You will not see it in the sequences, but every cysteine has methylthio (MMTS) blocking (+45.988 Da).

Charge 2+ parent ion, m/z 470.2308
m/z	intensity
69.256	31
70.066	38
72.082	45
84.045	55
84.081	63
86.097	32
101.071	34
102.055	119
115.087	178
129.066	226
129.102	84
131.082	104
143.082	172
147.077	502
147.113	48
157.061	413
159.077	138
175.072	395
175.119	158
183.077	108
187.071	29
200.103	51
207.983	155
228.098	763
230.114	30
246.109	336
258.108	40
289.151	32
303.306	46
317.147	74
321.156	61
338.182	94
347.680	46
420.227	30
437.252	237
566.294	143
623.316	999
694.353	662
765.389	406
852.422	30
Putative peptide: SSAAGEVYR
Assignment confidence: firm
Modifications: none; Theoretical neutral mass: 938.4458 Da; Error: +1.4 ppm; Matched intensity: 92%; Bonds covered: 8 of 8; Taxon: Mus musculus; Residues whose order the peaks leave open: none
Explained peaks: 175.119 y1; 338.182 y2; 437.252 y3; 566.294 y4; 623.316 y5; 694.353 y6; 347.680 y6^2+; 765.389 y7; 852.422 y8; 175.072 b2; 246.109 b3; 317.147 b4; 321.156 y2-NH3; 420.227 y3-NH3; 157.061 b2-H2O; 228.098 b3-H2O; 147.077 a2; 289.151 a4; 101.071 internal AG-CO; 115.087 internal AA-CO; 129.066 internal AG; 131.082 internal SA-CO; 143.082 internal AA; 159.077 internal SA; 187.071 internal GE; 200.103 internal AAG; 230.114 internal SAA; 258.108 internal AGE; 72.082 immonium V; 84.045 immonium E-H2O; 102.055 immonium E

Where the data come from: Organism: Mus musculus. Experimental condition: strain: TSGFP trophoblast stem cell line; material: trophoblast stem cells; genotype: Tbl1x-3xFlag overexpression; treatment: PD0325901; dose: 3 µM; extract: anti-FLAG co-immunoprecipitation of nuclear extract, on-bead digest; method: Q Exactive HF. The digestion used trypsin. Fragmentation: HCD.